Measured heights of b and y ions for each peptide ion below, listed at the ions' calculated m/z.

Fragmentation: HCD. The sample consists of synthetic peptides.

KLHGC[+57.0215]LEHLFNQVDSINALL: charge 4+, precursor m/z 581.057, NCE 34
132.10: 0.67 y1
242.19: 0.05 b2
245.19: 0.20 y2
379.25: 0.08 b3
436.27: 0.01 b4
450.56: 0.20 b11+++
488.25: 0.20 b8++
493.25: 0.19 b12+++
526.27: 0.03 b13+++
544.79: 0.24 b9++
564.62: 0.08 b14+++
593.63: 0.12 b15+++
596.30: 0.05 b5
618.32: 0.22 b10++
669.34: 0.02 b17+++
675.34: 0.52 b11++
693.01: 0.15 b18+++
694.01: 0.04 y18+++
709.38: 0.02 b6
739.37: 1.00 b12++
788.91: 0.28 b13++
838.42: 0.11 b7
846.42: 0.31 b14++
889.94: 0.43 b15++
946.48: 0.10 b16++
975.48: 0.05 b8
1003.50: 0.11 b17++
1039.02: 0.07 b18++
1088.57: 0.04 b9
1235.64: 0.03 b10

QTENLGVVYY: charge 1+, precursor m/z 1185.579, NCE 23
230.11: 0.02 b2
345.14: 0.06 y2
359.16: 0.02 b3
444.21: 0.02 y3
473.20: 0.08 b4
543.28: 0.02 y4
586.28: 0.35 b5
600.30: 0.03 y5
643.30: 0.16 b6
713.39: 0.17 y6
742.37: 0.79 b7
827.43: 0.08 y7
841.44: 1.00 b8
956.47: 0.04 y8
1004.50: 0.52 b9

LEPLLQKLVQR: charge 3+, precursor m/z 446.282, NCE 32
175.12: 0.11 y1
243.13: 0.32 b2
258.17: 0.01 y4++
303.18: 0.12 y2
322.22: 0.04 y5++
386.25: 0.05 y6++
402.25: 0.27 y3
442.79: 0.35 y7++
499.33: 0.31 y8++
515.33: 0.36 y4
547.86: 1.00 y9++
612.38: 0.02 y10++
643.42: 0.39 y5
771.48: 0.35 y6
884.57: 0.34 y7
997.65: 0.07 y8

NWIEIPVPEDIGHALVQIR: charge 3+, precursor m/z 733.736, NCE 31
175.12: 0.03 y1
301.13: 0.31 b2
414.21: 0.20 b3
416.26: 0.03 y3
503.81: 0.02 y9++
515.33: 0.03 y4
543.26: 0.12 b4
561.32: 0.04 y10++
625.85: 0.01 y11++
628.41: 0.03 y5
656.34: 0.03 b5
674.37: 1.00 y12++
699.45: 0.07 y6
723.91: 0.04 y13++
772.43: 0.32 y14++
828.98: 0.07 y15++
836.51: 0.05 y7
893.53: 0.12 y8
950.04: 0.02 y17++
1006.62: 0.05 y9
1121.64: 0.03 y10
1250.69: 0.02 y11
1347.74: 0.21 y12
1446.81: 0.01 y13
1543.86: 0.04 y14

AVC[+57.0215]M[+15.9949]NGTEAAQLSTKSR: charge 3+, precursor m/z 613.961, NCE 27
171.11: 0.15 b2
331.14: 0.09 b3
445.76: 0.01 y8++
478.18: 0.01 b4
481.27: 0.04 y9++
545.80: 0.04 y10++
578.33: 0.09 y5
596.32: 0.05 y11++
624.83: 0.14 y12++
681.85: 0.24 y13++
691.41: 0.06 y6
755.37: 0.34 y14++
819.47: 0.05 y7
835.39: 1.00 y15++
961.54: 0.01 y9

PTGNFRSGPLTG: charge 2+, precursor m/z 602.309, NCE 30
177.09: 0.60 y2
199.11: 0.55 b2
256.13: 0.08 b3
370.17: 0.10 b4
387.22: 0.05 y4
409.20: 0.25 b8++
457.73: 0.27 b9++
514.27: 0.62 b10++
517.24: 0.02 b5
531.28: 0.05 y6
564.79: 0.43 b11++
673.34: 0.12 b6
687.38: 0.10 y7
760.37: 0.05 b7
817.40: 0.25 b8
834.45: 0.18 y8
948.49: 0.10 y9
1005.51: 1.00 y10
1027.53: 0.32 b10
1106.56: 0.85 y11

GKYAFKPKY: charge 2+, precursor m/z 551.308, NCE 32
182.08: 0.36 y1
186.12: 0.98 b2
310.18: 0.48 y2
349.19: 0.35 b3
407.23: 1.00 y3
420.22: 0.15 b4
458.75: 0.09 y7++
460.77: 0.10 b8++
522.80: 0.05 y8++
535.32: 0.22 y4
567.29: 0.07 b5
682.39: 0.29 y5
695.39: 0.07 b6
753.43: 0.61 y6
916.49: 0.89 y7
920.54: 0.03 b8

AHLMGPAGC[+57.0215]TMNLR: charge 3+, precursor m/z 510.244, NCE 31
175.12: 0.12 y1
209.10: 0.20 b2
288.20: 0.05 y2
304.15: 0.15 b6++
322.19: 0.19 b3
339.67: 0.06 b7++
368.18: 0.07 b8++
397.69: 0.03 y6++
402.25: 0.21 y3
453.23: 0.06 b4
510.25: 0.73 b5
533.29: 0.30 y4
607.30: 0.02 b6
634.33: 1.00 y5
678.34: 0.15 b7
735.36: 0.17 b8
794.36: 0.17 y6
851.39: 0.29 y7
895.39: 0.10 b9
922.42: 0.08 y8

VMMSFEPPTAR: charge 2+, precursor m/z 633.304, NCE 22
175.12: 0.02 y1
231.12: 0.47 b2
271.16: 0.01 y5++
362.16: 0.10 b3
409.21: 0.03 y7++
444.26: 0.03 y4
449.19: 0.09 b4
452.73: 0.01 y8++
518.25: 0.31 y9++
541.31: 1.00 y5
583.77: 0.09 y10++
596.26: 0.07 b5
670.35: 0.39 y6
725.30: 0.19 b6
817.42: 0.27 y7
822.35: 0.01 b7
904.45: 0.47 y8
1035.49: 0.48 y9
1166.53: 0.02 y10

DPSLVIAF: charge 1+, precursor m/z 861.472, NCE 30
213.09: 0.06 b2
237.12: 0.05 y2
300.12: 0.29 b3
413.20: 0.54 b4
512.27: 1.00 b5
625.36: 0.22 b6
696.39: 0.06 b7

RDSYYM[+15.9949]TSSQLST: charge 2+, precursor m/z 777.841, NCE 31
120.07: 0.15 y1
207.10: 0.37 y2
320.18: 0.08 y3
416.67: 0.26 b6++
467.19: 0.22 b7++
510.71: 0.11 b8++
522.23: 0.22 b4
618.25: 0.09 b10++
674.80: 0.31 b11++
685.29: 0.45 b5
832.33: 0.53 b6
933.38: 0.35 b7
1020.41: 0.35 b8
1107.44: 0.31 b9
1235.50: 1.00 b10
1348.58: 0.34 b11